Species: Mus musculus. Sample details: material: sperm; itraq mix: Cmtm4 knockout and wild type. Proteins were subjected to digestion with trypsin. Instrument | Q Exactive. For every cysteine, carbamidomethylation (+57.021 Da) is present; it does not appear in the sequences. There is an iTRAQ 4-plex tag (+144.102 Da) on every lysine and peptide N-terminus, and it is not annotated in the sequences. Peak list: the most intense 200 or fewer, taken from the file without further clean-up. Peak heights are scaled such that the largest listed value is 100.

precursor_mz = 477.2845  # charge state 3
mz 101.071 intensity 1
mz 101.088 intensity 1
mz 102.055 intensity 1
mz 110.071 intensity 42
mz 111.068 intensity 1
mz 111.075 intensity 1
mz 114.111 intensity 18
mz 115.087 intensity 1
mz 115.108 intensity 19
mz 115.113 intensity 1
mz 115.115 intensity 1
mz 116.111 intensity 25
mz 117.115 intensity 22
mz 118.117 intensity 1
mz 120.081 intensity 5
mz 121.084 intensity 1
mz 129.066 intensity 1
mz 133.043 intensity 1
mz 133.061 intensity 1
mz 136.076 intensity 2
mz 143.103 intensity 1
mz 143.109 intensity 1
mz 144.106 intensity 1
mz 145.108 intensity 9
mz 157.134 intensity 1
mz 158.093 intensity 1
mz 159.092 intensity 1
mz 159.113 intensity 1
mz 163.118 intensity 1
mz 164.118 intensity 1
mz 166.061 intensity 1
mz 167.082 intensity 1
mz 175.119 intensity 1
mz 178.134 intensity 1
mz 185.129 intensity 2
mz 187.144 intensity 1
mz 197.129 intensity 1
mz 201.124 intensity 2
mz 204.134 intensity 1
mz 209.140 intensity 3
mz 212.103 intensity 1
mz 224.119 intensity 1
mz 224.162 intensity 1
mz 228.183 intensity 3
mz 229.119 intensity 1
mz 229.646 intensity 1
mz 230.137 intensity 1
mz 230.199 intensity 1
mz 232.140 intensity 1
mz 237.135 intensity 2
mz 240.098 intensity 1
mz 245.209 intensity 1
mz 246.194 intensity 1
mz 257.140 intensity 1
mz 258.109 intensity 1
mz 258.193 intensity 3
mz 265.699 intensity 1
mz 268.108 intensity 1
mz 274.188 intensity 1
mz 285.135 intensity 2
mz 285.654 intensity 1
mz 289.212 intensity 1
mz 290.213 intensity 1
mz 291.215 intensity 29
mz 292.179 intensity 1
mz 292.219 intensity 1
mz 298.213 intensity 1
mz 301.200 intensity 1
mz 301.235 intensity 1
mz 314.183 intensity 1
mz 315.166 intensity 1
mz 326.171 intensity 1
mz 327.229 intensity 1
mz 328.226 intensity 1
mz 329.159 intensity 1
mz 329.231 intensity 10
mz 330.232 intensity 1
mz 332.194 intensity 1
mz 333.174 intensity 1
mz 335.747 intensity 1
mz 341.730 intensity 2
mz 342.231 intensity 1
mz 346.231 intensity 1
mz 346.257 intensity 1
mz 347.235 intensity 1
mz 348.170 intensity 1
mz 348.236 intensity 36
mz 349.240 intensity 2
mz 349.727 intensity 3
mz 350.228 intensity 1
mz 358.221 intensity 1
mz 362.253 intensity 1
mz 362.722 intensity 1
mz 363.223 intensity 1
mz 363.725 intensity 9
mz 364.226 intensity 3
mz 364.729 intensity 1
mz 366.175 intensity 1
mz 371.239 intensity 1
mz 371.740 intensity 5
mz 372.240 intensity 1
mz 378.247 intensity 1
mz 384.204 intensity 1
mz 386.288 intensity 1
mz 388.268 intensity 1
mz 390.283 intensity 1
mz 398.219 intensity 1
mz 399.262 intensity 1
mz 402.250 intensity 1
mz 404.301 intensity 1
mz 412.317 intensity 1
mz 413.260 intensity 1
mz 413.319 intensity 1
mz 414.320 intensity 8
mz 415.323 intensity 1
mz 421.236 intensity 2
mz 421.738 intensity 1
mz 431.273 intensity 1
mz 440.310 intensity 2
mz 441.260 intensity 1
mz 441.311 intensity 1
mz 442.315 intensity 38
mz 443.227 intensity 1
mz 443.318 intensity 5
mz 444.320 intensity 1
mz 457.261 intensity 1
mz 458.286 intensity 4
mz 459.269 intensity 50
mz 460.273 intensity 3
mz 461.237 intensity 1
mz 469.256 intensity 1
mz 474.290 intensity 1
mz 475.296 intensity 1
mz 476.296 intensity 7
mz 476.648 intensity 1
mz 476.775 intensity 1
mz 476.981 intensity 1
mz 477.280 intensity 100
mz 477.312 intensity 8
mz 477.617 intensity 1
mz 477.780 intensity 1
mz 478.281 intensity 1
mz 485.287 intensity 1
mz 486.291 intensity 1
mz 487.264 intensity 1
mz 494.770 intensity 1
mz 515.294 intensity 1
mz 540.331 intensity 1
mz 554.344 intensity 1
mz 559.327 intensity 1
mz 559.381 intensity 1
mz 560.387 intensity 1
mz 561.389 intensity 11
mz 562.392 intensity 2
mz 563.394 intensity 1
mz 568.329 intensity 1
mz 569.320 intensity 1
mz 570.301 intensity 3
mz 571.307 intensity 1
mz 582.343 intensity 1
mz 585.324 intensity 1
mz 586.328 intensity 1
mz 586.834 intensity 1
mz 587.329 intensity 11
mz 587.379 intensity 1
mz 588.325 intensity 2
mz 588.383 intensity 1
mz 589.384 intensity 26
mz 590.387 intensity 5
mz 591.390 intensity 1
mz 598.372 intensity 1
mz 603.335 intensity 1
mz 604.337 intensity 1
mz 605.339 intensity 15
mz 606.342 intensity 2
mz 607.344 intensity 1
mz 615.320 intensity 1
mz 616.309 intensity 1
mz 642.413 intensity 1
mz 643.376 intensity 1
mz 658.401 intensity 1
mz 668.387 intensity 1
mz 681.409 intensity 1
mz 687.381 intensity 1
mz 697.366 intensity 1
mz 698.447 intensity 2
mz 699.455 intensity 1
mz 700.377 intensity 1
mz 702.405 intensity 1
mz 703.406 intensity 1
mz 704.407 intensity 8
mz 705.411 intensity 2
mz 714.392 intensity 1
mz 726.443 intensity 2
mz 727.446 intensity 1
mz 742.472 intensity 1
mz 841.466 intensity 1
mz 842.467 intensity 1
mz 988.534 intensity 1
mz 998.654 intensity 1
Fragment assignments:
291.215	y1+
348.236	y2+
605.339	y4+
704.407	y5+
841.466	y6+
421.236	y6++
988.534	y7+
494.770	y7++
258.193	b1+
329.231	b2+
442.315	b3+
589.384	b4+
726.443	b5+
363.725	b5++
413.260	b6++
274.188	y1-NH3+
458.286	y3-H2O+
459.269	y3-NH3+
230.137	y3-NH3++
587.329	y4-H2O+
687.381	y5-NH3+
230.199	a1+
301.235	a2+
414.320	a3+
561.389	a4+
698.447	a5+
157.134	int. AL-CO
185.129	int. AL
201.124	int. VE-CO
209.140	int. HV-CO
229.119	int. VE
237.135	int. HV
240.098	int. EQ-H2O
257.140	int. FH-CO
258.109	int. EQ
285.135	int. FH
348.170	int. HVE-H2O
366.175	int. HVE
384.204	int. FHV
398.219	int. LFH
469.256	int. ALFH
101.071	Imm-Q
102.055	Imm-E
110.071	Imm-H
120.081	Imm-F
145.108	cleaved tag
114.111	reporter
115.108	reporter
115.113	reporter
115.115	reporter
116.111	reporter
117.115	reporter
111.075	Imm-H isotope
118.117	reporter isotope
121.084	Imm-F isotope
292.219	y1+ isotope
330.232	b2+ isotope
349.240	y2+ isotope
364.226	b5++ isotope
364.729	b5++ 2nd isotope
415.323	a3+ isotope
421.738	y6++ isotope
443.318	b3+ isotope
444.320	b3+ 2nd isotope
460.273	y3-NH3+ isotope
562.392	a4+ isotope
563.394	a4+ 2nd isotope
590.387	b4+ isotope
591.390	b4+ 2nd isotope
606.342	y4+ isotope
607.344	y4+ 2nd isotope
699.455	a5+ isotope
705.411	y5+ isotope
727.446	b5+ isotope
842.467	y6+ isotope
Candidates:
  LALFHVEQGK [0.99]
Calculated mass: 1428.8333 Da; Error: -1.1 ppm; Backbone bonds with an ion: 8 of 9; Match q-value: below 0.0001; Protein: Isoaspartyl peptidase/L-asparaginase (Asrgl1, Q8C0M9); Protein positions: 250-259; Organism: Mus musculus; Order not fixed by the main ion series: E7-Q8